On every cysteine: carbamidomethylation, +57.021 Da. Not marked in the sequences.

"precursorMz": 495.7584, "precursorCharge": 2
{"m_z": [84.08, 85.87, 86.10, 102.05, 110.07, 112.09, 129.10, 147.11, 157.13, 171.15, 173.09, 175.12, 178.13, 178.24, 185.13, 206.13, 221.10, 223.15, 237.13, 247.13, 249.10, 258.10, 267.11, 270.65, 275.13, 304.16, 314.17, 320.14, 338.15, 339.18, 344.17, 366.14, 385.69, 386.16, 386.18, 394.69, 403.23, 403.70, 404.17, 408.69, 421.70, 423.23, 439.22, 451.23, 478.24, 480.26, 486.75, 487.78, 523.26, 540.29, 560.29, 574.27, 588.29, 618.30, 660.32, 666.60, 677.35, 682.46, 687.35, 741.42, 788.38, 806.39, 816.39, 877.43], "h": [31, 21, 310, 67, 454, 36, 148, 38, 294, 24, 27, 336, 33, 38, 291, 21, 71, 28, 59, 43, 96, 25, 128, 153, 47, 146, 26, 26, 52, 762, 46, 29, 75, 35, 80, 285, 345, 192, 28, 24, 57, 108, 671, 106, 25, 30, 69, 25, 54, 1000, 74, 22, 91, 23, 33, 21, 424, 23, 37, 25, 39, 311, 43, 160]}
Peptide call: LAEHHVER
Match confidence: confident
PTMs: none
Mass error: -2.0 ppm
Share of listed intensity explained: 88%
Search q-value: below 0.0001
Order not shown by the fragments: none
Marked peaks:
* 86.10 = immonium L/I
* 102.05 = immonium E
* 110.07 = immonium H
* 112.09 = immonium R-NH3
* 157.13 = a2
* 175.12 = y1
* 185.13 = b2
* 237.13 = int. HV
* 247.13 = int. HH-CO
* 249.10 = int. EH-H2O
* 267.11 = int. EH
* 270.65 = y4 2+
* 275.13 = int. HH
* 304.16 = y2
* 314.17 = b3
* 320.14 = int. AEH-H2O
* 338.15 = int. AEH
* 339.18 = y5 2+
* 386.16 = int. EHH-H2O
* 394.69 = y6-H2O 2+
* 403.23 = y3
* 403.70 = y6 2+
* 404.17 = int. EHH
* 423.23 = a4
* 439.22 = y7 2+
* 451.23 = b4
* 486.75 = prec-H2O 2+
* 523.26 = y4-NH3
* 540.29 = y4
* 560.29 = a5
* 588.29 = b5
* 660.32 = y5-NH3
* 677.35 = y5
* 687.35 = b6
* 788.38 = y6-H2O
* 806.39 = y6
* 816.39 = b7
* 877.43 = y7

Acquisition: Derived from Prevotella intermedia ATCC 25611 = DSM 20706. The proteins underwent trypsin digestion. Recorded on Orbitrap Fusion Lumos.